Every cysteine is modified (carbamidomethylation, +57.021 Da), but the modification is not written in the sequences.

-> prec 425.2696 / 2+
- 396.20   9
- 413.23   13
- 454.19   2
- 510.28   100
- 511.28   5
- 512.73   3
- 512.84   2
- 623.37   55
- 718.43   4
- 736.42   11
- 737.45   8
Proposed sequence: LLIPHTR
P(correct): 0.75
Other candidates: LLLPHTR (0.20)
Precursor neutral mass: 848.525 Da
Peak assignments, assuming the first: [(413.23, "y3"), (510.28, "y4"), (623.37, "y5"), (396.20, "y3-NH3"), (718.43, "y6-H2O")]

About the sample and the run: Protease used: trypsin. The instrument used was Q Exactive.